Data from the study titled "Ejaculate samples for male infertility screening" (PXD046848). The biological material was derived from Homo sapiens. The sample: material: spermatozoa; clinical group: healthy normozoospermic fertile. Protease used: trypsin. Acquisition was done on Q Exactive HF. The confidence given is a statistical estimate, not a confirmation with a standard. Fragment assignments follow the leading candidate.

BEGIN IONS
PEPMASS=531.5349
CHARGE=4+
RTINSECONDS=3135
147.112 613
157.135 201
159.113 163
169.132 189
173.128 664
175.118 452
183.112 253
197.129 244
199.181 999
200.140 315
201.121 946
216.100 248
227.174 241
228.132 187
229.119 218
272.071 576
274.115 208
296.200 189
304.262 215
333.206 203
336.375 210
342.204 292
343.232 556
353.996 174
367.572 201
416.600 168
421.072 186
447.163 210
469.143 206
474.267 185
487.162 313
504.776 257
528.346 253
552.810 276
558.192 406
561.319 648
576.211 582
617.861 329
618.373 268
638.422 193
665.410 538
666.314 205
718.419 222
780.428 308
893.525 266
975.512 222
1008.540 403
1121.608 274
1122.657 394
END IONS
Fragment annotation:
  199.18 int. LI-CO
  201.12 int. LS
  173.13 int. LS-CO
  561.32 y(10)++
  147.11 y(1)+
  576.21 b(5)+
  272.07 b(2)-H2O+
  343.23 y(3)+
  665.41 y(6)+
  558.19 b(5)-H2O+
  1008.54 y(9)+
  617.86 y(11)++
  487.16 b(4)-H2O+
  780.43 y(7)+
  342.20 int. ILD
  552.81 y(10)-NH3++
  893.53 y(8)+
  504.78 y(9)++
  183.11 int. LS-H2O
  528.35 y(5)+
  197.13 int. PV
  227.17 int. LI
  229.12 int. LD
  447.16 int. C[+57.0215]SQA
  333.21 y(6)++
  169.13 int. PV-CO
Top hit: EC[+57.0215]SQALSLILDIDHGKPVK (confidence 0.99)
Modifications: carbamidomethylation on C2
Calculated monoisotopic mass: 2122.1092 Da
Precursor mass error: +0.6 ppm
Species: Homo sapiens
Observed mass: 2122.110 Da